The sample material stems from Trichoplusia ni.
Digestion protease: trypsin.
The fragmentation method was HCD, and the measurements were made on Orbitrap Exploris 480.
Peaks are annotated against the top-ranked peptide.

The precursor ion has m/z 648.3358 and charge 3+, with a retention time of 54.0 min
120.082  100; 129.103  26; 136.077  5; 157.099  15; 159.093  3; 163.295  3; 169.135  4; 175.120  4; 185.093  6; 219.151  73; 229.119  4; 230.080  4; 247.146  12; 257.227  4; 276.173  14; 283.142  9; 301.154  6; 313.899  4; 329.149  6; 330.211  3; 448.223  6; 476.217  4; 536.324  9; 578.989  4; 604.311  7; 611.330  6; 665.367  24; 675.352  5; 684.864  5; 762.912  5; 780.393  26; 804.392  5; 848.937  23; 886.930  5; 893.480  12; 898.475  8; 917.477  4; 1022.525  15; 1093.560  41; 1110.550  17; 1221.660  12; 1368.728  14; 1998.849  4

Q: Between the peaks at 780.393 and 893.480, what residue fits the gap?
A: The two peaks differ by 113.087; this matches leucine or isoleucine (L/I), residue mass 113.084.

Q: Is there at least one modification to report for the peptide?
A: Affirmative: deamidation on N12.

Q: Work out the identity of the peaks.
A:
y1+ 175.120
y4+ 536.324
y5+ 665.367
y6+ 780.393
y7+ 893.480
y8+ 1022.525
y9+ 1093.560
y10+ 1221.660
y10++ 611.330
y11+ 1368.728
y11++ 684.864
y13++ 762.912
y15++ 848.937
y16++ 898.475
b2+ 247.146
b5+ 476.217
a2+ 219.151
a3+ 276.173
a5+ 448.223
internal VG-CO 129.103
internal VG 157.099
internal LN(+0.98) 229.119
internal GDG 230.080
internal VGDG 329.149
immonium F 120.082

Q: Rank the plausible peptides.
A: FVGDGVFKAELN(+0.98)EFLTR (high, 99%)

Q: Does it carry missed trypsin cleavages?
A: 1, located after K8.